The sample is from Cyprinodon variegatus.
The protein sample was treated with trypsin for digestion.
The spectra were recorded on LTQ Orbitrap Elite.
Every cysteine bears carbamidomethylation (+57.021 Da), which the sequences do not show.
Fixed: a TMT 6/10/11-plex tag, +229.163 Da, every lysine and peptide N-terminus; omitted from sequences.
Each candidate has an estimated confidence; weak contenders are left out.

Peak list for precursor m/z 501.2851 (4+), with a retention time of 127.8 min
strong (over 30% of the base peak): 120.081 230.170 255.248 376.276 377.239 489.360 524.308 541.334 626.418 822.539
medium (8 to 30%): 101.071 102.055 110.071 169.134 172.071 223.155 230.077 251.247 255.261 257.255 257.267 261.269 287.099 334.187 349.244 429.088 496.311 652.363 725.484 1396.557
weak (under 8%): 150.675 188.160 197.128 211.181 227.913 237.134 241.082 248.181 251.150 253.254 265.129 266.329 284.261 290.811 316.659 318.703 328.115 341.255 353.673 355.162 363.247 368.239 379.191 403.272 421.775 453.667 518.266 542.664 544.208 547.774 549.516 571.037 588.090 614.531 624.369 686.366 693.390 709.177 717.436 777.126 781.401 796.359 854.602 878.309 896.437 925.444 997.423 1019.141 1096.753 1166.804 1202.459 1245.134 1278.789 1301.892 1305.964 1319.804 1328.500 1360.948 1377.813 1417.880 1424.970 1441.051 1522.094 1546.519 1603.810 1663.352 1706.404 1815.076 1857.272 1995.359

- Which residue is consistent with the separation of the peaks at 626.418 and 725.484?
  The step is 99.066; valine (V) has residue mass 99.068 and matches it.

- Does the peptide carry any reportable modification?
  No, none.

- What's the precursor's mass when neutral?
  2001.111 Da, i.e. (m/z − 1.00728) × 4.

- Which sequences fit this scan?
  FFQEDNGLPVHIK, 0.99

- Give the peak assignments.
  y1 376.276, y2 489.360, y3 626.418, y4 725.484, y4 2+ 363.247, y5 822.539, b1 377.239, b2 524.308, b3 652.363, b4 781.401, b5 896.437, a1 349.244, a2 496.311, a3 624.369, internal PV-CO 169.134, internal NG 172.071, internal PV 197.128, internal HI-CO 223.155, internal DN 230.077, internal VH 237.134, internal HI 251.150, internal DNG 287.099, internal PVH 334.187, imm(Q) 101.071, imm(E) 102.055, imm(H) 110.071, imm(F) 120.081, cleaved tag 230.170

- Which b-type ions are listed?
  b1, b2, b3, b4 and b5.

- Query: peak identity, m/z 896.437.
  The peak at m/z 896.437 is assigned to b5, which represents the first 5 residues (FFQED), charge 1+.